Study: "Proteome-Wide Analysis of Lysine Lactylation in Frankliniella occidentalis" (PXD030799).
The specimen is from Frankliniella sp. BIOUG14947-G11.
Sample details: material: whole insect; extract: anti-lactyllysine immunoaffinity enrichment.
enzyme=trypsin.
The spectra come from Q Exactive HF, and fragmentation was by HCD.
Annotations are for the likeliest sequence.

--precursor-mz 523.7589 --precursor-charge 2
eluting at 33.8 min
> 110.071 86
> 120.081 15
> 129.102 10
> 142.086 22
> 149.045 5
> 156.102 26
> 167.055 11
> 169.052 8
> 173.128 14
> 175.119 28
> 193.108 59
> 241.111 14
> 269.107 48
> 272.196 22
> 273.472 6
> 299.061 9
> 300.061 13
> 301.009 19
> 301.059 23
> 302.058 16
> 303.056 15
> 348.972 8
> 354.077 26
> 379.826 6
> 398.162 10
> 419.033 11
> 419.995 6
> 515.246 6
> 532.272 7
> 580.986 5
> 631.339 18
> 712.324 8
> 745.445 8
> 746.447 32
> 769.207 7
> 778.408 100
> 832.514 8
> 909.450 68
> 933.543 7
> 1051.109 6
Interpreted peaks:
- 175.119: y(1) +R
- 532.272: y(4) +ELD
- 631.339: y(5) +V
- 778.408: y(6) +F
- 909.450: y(7) +M
- 269.107: b(2) +HM
- 515.246: b(4) +FV
- 398.162: b(3)-H2O
- 241.111: a(2)
- 110.071: imm H
- 120.081: imm F
Rank 1: HMFVELDR, 99%
Modifications: none; Chemical formula: C46H71N13O13S; Share of listed intensity explained: 49%; Bonds covered: 5 of 7; Protein: Allergen Cr-PI-like (LOC113214392, A0A6J1TCU3); Protein positions: 548-555; Measured neutral mass: 1045.503 Da; Residues the ladder does not order: E5-D7